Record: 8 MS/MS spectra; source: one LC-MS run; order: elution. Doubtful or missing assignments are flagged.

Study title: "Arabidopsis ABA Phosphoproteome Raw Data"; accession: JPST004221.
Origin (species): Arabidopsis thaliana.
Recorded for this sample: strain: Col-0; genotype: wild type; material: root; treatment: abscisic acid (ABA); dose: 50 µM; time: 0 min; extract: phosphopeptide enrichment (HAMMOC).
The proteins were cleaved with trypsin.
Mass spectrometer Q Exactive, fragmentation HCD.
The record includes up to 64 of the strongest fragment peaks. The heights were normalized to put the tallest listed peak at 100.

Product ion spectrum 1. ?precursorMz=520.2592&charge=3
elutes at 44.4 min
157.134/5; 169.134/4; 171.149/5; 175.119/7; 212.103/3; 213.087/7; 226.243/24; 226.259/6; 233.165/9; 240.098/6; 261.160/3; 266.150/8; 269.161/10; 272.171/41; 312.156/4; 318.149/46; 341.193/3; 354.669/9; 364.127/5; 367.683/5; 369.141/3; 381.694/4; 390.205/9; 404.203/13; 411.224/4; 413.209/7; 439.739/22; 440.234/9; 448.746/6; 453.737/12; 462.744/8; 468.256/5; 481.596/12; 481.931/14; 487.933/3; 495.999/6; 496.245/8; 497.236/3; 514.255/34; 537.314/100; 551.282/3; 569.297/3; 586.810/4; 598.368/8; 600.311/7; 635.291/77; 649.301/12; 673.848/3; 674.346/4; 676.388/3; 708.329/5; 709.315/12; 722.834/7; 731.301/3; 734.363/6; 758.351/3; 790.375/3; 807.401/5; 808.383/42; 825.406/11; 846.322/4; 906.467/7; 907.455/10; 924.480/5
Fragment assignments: [(175.119, "y_1"), (213.087, "internal-PD"), (240.098, "b_2-NH3"), (269.161, "y_5-H3PO4^2+"), (272.171, "y_2"), (312.156, "internal-PDV"), (318.149, "y_5^2+"), (341.193, "y_3-H3PO4"), (354.669, "b_6-H2O^2+"), (364.127, "internal-PVS[Phospho]"), (367.683, "y_6^2+"), (369.141, "b_3-NH3"), (404.203, "b_7-H2O^2+"), (411.224, "internal-PDVV"), (413.209, "b_7^2+"), (453.737, "b_8-H2O^2+"), (462.744, "b_8^2+"), (497.236, "b_4-NH3"), (537.314, "y_5-H3PO4"), (635.291, "y_5"), (708.329, "b_6-H2O"), (709.315, "b_6-NH3"), (734.363, "y_6"), (807.401, "b_7-H2O"), (808.383, "b_7-NH3"), (825.406, "b_7"), (906.467, "b_8-H2O"), (907.455, "b_8-NH3"), (924.480, "b_8")]
Call: QQEKPDVVPVS[Phospho]PR
Confidence in the match: 0.99
Close rivals: n/a
Formula: C64H108N19O24P; Intensity explained: 64%; Bonds covered: 4 of 12; Precursor neutral mass: 1557.756 Da

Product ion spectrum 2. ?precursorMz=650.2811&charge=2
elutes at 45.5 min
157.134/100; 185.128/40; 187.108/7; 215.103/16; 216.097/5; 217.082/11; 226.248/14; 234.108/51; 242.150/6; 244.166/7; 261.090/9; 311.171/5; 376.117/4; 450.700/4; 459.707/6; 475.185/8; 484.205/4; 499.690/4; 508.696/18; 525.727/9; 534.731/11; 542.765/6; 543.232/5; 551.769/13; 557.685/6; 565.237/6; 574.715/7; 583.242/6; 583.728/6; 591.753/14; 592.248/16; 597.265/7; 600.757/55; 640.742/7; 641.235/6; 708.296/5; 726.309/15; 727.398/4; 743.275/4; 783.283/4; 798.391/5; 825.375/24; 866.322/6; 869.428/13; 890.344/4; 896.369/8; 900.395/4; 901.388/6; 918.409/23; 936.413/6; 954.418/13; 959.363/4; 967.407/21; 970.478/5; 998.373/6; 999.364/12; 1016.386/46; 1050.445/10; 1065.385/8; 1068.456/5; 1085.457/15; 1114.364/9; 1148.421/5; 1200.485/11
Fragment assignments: [(187.108, "a_2"), (215.103, "b_2"), (244.166, "y_2"), (376.117, "internal-DME"), (475.185, "b_4"), (543.232, "y_9^2+"), (597.265, "y_5"), (708.296, "y_6-H2O"), (726.309, "y_6"), (727.398, "y_7-H3PO4"), (825.375, "y_7"), (936.413, "y_8-H2O"), (954.418, "y_8"), (1085.457, "y_9"), (1200.485, "y_10")]
Call: VDMEVETAT[Phospho]PK
Confidence in the match: 0.90
Close rivals: VDMEVET[Phospho]ATPK 0.05
Formula: C51H87N12O23PS; Intensity explained: 18%; Bonds covered: 7 of 10; Precursor neutral mass: 1298.548 Da

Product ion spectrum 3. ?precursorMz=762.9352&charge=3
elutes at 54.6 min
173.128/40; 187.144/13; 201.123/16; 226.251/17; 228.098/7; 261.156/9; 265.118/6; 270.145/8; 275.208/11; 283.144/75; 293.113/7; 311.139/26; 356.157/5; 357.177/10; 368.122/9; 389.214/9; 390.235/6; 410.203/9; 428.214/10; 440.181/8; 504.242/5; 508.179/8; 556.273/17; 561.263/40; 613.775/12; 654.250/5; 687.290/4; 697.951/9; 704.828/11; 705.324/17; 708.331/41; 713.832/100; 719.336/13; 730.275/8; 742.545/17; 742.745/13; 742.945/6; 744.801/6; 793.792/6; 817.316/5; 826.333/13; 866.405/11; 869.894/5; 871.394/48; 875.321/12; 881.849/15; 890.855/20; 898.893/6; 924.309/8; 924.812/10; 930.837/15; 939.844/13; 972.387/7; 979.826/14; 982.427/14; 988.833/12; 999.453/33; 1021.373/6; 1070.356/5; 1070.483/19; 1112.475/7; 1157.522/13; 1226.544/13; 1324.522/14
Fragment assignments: [(275.208, "y_2"), (283.144, "a_2"), (311.139, "b_2"), (390.235, "y_3"), (440.181, "b_3"), (730.275, "p-H3PO4^3+"), (793.792, "y_13-H3PO4^2+"), (875.321, "y_14-H3PO4^2+"), (924.309, "y_14^2+"), (924.812, "y_14^2+ 13C"), (939.844, "y_15-H3PO4^2+"), (979.826, "y_15-H2O^2+"), (988.833, "y_15^2+"), (1021.373, "y_16-H3PO4^2+"), (1070.356, "y_16^2+")]
Call: FYEYDDES[Phospho]S[Phospho]EEDEVDKK
Confidence in the match: 0.85
Close rivals: n/a
Formula: C91H129N19O46P2; Intensity explained: 23%; Bonds covered: 5 of 16; Precursor neutral mass: 2285.784 Da

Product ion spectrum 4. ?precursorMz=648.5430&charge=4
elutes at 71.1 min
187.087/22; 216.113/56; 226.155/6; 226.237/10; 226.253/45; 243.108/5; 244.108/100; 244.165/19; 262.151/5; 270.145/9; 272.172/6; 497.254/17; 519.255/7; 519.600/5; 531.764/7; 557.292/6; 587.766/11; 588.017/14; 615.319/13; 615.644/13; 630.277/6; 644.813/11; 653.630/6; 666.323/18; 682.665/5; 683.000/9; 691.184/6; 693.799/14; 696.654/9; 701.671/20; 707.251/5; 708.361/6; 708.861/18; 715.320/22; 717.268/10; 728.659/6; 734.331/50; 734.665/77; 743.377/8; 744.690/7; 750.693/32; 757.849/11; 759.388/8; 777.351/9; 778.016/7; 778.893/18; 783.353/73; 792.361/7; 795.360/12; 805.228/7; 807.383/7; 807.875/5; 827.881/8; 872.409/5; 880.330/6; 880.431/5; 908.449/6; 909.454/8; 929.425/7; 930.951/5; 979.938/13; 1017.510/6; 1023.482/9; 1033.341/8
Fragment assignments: [(216.113, "a_2"), (226.155, "y_2-H2O"), (243.108, "internal-GGGA"), (244.108, "b_2"), (244.165, "y_2"), (497.254, "y_9^2+"), (531.764, "y_10-H3PO4^2+"), (587.766, "y_22^4+"), (588.017, "y_22^4+ 13C"), (644.813, "y_12-H3PO4^2+"), (653.630, "y_17^3+"), (693.799, "y_12^2+"), (708.861, "y_13-H3PO4^2+"), (715.320, "y_20^3+"), (734.331, "b_8"), (757.849, "y_13^2+"), (759.388, "y_7"), (783.353, "y_22^3+"), (807.383, "y_14^2+"), (880.431, "y_16-H3PO4^2+"), (929.425, "y_16^2+"), (930.951, "y_17-H3PO4^2+"), (979.938, "y_17^2+")]
Call: GWFGGGATDEVKPES[Phospho]PHSVEEAPK
Confidence in the match: 0.90
Close rivals: n/a
Formula: C111H164N29O41P; Intensity explained: 50%; Bonds covered: 10 of 23; Precursor neutral mass: 2590.143 Da

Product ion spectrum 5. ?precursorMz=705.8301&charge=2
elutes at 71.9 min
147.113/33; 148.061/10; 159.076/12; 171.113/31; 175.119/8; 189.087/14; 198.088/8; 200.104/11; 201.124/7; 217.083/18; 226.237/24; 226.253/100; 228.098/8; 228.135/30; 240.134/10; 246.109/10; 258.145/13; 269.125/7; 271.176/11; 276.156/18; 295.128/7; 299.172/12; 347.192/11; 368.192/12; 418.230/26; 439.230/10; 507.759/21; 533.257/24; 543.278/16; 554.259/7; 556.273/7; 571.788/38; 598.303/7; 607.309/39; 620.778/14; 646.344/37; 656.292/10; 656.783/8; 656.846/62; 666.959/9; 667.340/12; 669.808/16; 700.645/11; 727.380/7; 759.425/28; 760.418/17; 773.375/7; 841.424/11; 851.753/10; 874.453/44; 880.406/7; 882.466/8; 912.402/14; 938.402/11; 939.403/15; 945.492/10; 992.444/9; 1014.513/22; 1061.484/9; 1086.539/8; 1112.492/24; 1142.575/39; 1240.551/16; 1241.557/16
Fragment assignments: [(147.113, "y_1"), (171.113, "b_2"), (200.104, "internal-AGA"), (228.135, "b_3"), (258.145, "y_2-H2O"), (271.176, "a_4"), (276.156, "y_2"), (299.172, "b_4"), (347.192, "y_3"), (368.192, "b_5-H3PO4"), (418.230, "y_4"), (439.230, "b_6-H3PO4"), (507.759, "y_10-H3PO4^2+"), (533.257, "y_5"), (543.278, "y_11-H3PO4^2+"), (554.259, "b_7-H3PO4"), (571.788, "y_12-H3PO4^2+"), (607.309, "y_13-H3PO4^2+"), (620.778, "y_12^2+"), (646.344, "y_6"), (656.292, "y_13^2+"), (656.846, "p-H3PO4^2+"), (667.340, "b_8-H3PO4"), (759.425, "y_7"), (874.453, "y_8"), (945.492, "y_9"), (1014.513, "y_10-H3PO4"), (1112.492, "y_10"), (1142.575, "y_12-H3PO4"), (1240.551, "y_12"), (1241.557, "y_12 13C")]
Call: VAGAS[Phospho]ADILDAAEK
Confidence in the match: 0.99
Close rivals: n/a
Formula: C56H96N15O25P; Intensity explained: 62%; Bonds covered: 13 of 13; Precursor neutral mass: 1409.646 Da

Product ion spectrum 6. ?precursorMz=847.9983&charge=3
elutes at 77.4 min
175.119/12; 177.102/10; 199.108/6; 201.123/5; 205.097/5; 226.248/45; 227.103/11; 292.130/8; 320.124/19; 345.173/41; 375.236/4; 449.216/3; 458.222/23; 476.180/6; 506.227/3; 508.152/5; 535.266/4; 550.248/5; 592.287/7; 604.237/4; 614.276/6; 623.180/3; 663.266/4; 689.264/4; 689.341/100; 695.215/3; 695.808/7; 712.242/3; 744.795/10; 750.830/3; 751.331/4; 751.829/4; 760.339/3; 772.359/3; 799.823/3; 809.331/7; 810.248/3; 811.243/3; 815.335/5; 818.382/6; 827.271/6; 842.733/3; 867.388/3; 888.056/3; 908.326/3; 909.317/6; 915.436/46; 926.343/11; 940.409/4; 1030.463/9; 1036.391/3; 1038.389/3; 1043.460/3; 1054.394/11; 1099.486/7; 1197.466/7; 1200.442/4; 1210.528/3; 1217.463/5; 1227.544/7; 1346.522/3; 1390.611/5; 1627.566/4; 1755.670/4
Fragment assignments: [(175.119, "y_1"), (177.102, "a_2"), (199.108, "internal-PE-CO"), (201.123, "internal-SI"), (205.097, "b_2"), (227.103, "internal-PE"), (292.130, "a_3"), (320.124, "b_3"), (345.173, "y_6^2+"), (375.236, "y_3"), (449.216, "y_8-H2O^2+"), (458.222, "y_8^2+"), (476.180, "internal-NM[Oxidation]DV"), (506.227, "internal-DVQY"), (508.152, "internal-DMNM[Oxidation]"), (535.266, "y_4"), (550.248, "y_10-H3PO4^2+"), (592.287, "y_5"), (614.276, "y_11-H3PO4^2+"), (663.266, "y_11^2+"), (689.341, "y_6"), (695.215, "b_6-NH3"), (695.808, "y_12-H3PO4^2+"), (712.242, "b_6"), (744.795, "y_12^2+"), (799.823, "y_13-H2O^2+"), (810.248, "b_7-NH3"), (815.335, "p-H3PO4^3+"), (818.382, "y_7"), (827.271, "b_7"), (908.326, "b_8-H2O"), (909.317, "b_8-NH3"), (915.436, "y_8"), (926.343, "b_8"), (940.409, "y_16-H3PO4^2+"), (1030.463, "y_9"), (1036.391, "b_9-H2O"), (1054.394, "b_9"), (1099.486, "y_10-H3PO4"), (1197.466, "y_10"), (1200.442, "b_10-NH3"), (1217.463, "b_10"), (1227.544, "y_11-H3PO4"), (1390.611, "y_12-H3PO4"), (1755.670, "b_15-H3PO4")]
Call: GFDMNM[Oxidation]DVQYQS[Phospho]DPEPGC[Carbamidomethyl]SIR
Confidence in the match: 0.75
Close rivals: GFDM[Oxidation]NMDVQYQS[Phospho]DPEPGC[Carbamidomethyl]SIR 0.20
Precursor neutral mass: 2540.973 Da

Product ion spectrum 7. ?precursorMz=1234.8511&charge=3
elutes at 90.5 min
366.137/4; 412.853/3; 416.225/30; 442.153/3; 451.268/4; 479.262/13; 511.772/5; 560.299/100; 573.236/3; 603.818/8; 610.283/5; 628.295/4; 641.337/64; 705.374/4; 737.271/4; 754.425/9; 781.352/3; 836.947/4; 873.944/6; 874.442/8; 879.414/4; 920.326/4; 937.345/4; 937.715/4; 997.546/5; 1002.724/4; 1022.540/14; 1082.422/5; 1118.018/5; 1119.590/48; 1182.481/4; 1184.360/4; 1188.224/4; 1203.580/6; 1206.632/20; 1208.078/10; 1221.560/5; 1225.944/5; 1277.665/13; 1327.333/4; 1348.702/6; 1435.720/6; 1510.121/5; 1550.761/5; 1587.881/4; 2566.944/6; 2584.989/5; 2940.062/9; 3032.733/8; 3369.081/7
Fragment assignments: [(416.225, "y_4"), (479.262, "internal-PPGNI"), (511.772, "y_10^2+"), (560.299, "y_11^2+"), (603.818, "y_12^2+"), (641.337, "y_6"), (737.271, "b_6"), (754.425, "y_7"), (873.944, "y_18^2+"), (874.442, "y_18^2+ 13C"), (937.345, "b_8"), (1022.540, "y_10"), (1119.590, "y_11"), (1206.632, "y_12"), (1277.665, "y_13"), (1348.702, "y_14"), (1435.720, "y_15"), (1550.761, "y_16"), (2566.944, "b_25-NH3")]
Call: TEDEDFAEGSEAGYSSS[Phospho]NPVDSAASPPGNIPQPSGR
Confidence in the match: 0.25
Close rivals: TEDEDFAEGSEAGYS[Phospho]SSNPVDSAASPPGNIPQPSGR 0.20; TEDEDFAEGS[Phospho]EAGYSSSNPVDSAASPPGNIPQPSGR 0.20; TEDEDFAEGSEAGYSS[Phospho]SNPVDSAASPPGNIPQPSGR 0.20
Precursor neutral mass: 3701.531 Da

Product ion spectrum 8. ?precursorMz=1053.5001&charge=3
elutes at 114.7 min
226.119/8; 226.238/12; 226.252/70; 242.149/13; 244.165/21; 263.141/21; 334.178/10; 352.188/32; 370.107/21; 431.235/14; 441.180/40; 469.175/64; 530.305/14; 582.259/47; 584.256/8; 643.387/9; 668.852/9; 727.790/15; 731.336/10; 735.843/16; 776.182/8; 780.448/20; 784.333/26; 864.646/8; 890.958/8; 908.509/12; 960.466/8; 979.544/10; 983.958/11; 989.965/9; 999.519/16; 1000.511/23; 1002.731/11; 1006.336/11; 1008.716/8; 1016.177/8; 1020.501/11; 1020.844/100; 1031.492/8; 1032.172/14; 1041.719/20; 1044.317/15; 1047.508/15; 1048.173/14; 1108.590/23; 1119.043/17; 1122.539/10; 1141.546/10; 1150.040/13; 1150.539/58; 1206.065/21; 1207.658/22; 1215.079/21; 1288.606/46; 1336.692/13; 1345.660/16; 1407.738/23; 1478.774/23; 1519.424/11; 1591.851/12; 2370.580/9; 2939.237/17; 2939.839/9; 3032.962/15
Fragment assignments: [(431.235, "y_4"), (530.305, "y_5"), (643.387, "y_6"), (668.852, "y_12^2+"), (727.790, "b_12^2+"), (780.448, "y_7"), (784.333, "b_13^2+"), (908.509, "y_8"), (979.544, "y_9"), (1020.844, "p-H3PO4^3+"), (1032.172, "p-CH4SO^3+"), (1047.508, "p-H2O^3+"), (1108.590, "y_10"), (1207.658, "y_11"), (1336.692, "y_12"), (1407.738, "y_13"), (1478.774, "y_14"), (1591.851, "y_15")]
Call: [Acetyl]-M[Oxidation]ESNRGQGS[Phospho]IQQLLAAEVEAQHIVNAAR
Confidence in the match: 0.45
Close rivals: [Acetyl]-M[Oxidation]ES[Phospho]NRGQGSIQQLLAAEVEAQHIVNAAR 0.45
Precursor neutral mass: 3157.478 Da